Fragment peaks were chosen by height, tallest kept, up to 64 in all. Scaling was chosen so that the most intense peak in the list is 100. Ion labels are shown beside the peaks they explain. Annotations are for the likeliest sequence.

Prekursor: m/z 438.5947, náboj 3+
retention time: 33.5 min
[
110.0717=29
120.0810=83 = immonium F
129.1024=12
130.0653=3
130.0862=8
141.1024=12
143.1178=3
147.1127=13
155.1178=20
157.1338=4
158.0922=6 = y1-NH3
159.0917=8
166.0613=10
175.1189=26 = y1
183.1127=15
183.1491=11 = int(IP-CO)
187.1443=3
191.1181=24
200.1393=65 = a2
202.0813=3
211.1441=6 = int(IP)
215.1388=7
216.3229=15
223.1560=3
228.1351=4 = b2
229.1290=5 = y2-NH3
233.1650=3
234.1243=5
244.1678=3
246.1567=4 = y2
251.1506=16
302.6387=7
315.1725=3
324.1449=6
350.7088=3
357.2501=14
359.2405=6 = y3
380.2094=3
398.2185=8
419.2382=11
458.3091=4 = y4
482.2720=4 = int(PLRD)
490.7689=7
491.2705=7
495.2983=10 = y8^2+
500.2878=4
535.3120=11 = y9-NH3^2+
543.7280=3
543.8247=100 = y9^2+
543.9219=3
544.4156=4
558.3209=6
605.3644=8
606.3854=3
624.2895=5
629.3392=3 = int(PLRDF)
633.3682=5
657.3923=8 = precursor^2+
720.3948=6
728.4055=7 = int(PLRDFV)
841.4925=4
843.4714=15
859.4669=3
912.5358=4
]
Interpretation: NIPLRDFVIAR (firm, 99%)
PTMs: none; Chemical formula: C60H100N18O15; Calculated monoisotopic mass: 1312.7616 Da; Error: +0.5 ppm; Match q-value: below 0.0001

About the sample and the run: Sample origin: Echinococcus multilocularis. Conditions of this sample: material: metacestode vesicle tissue; method: nanoLC C18, Q Exactive, data-dependent label-free. Digestion was done with trypsin. Fragmentation | HCD.